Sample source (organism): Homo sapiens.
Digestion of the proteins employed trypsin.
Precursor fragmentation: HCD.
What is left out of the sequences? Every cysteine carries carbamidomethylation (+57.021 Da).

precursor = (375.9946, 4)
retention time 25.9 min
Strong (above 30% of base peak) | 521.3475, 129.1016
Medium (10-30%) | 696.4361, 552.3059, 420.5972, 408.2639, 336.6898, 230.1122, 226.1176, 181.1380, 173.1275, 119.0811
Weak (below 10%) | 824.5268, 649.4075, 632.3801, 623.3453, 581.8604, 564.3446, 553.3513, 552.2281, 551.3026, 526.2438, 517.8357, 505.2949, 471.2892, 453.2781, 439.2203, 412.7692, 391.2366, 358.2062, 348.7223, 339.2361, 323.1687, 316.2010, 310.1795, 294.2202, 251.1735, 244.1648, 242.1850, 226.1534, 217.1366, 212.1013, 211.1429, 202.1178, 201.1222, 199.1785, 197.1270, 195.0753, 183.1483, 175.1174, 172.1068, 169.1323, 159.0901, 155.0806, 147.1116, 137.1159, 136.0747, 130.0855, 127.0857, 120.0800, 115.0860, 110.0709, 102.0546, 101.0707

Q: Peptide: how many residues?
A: It has 14 residues.

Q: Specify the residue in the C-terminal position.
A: It is lysine (K).

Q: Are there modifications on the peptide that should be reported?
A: Nope.

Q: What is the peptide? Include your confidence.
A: LKPGAPLKPKLNPK 0.99

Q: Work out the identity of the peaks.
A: 129.1016 [y1-H2O] | 696.4361 [y6] | 420.5972 [y12³⁺] | 517.8357 [y9²⁺] | 244.1648 [y2] | 581.8604 [y11²⁺] | 339.2361 [b3] | 348.7223 [y6²⁺] | 226.1534 [y2-H2O] | 358.2062 [y3] | 412.7692 [y7²⁺] | 453.2781 [y4-H2O] | 147.1116 [y1] | 130.0855 [y1-NH3] | 242.1850 [b2] | 471.2892 [y4] | 553.3513 [y10²⁺] | 824.5268 [y7] | 564.3446 [b6]